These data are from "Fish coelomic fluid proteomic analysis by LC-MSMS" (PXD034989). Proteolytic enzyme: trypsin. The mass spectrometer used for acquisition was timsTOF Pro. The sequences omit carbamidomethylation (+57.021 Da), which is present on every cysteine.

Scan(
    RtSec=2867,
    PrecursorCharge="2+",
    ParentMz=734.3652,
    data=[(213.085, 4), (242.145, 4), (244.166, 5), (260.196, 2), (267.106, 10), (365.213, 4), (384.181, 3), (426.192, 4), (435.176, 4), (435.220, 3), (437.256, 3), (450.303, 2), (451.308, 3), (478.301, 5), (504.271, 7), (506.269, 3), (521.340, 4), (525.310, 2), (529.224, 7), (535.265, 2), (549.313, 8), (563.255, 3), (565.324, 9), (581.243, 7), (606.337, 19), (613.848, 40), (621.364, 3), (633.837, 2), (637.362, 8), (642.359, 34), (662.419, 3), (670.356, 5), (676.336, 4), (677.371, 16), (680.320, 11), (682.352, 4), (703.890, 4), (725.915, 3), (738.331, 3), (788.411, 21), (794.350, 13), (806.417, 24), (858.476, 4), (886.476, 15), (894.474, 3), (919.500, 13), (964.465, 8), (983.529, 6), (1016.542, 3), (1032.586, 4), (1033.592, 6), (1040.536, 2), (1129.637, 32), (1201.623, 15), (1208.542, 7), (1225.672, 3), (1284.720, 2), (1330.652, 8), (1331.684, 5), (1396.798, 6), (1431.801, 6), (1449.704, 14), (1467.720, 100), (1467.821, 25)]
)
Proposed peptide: HEWQVNGLEDIK [90%]; alternatively HEWQVNGLEDLK [5%]
Leucine and isoleucine cannot be told apart here.
Modified residues: none
Molecular formula: C65H98N18O21
Mass error: +0.3 ppm
Cleavages seen: 8 of 11
Matched peaks for the leading candidate:
y2 +IK	260.196
y4 +ED	504.271
y7 +NGL	788.411
y10 +WQV	1201.623
y11 +E	1330.652
b2 +HE	267.106
b4 +WQ	581.243
b5 +V	680.320
b6 +N	794.350
b7 2+ +G	426.192
b8 +L	964.465
b10 +ED	1208.542
b3-H2O	435.176
parent	1467.720
Probable second peptide in the scan: AIGPPLLEAGPHAPK (2+), giving y2 244.166, y5 549.313, y6 606.337, b7 662.419, y7 677.371, y8 806.417, y9 919.500, y10 1032.586, y11 1129.637, y14 1396.798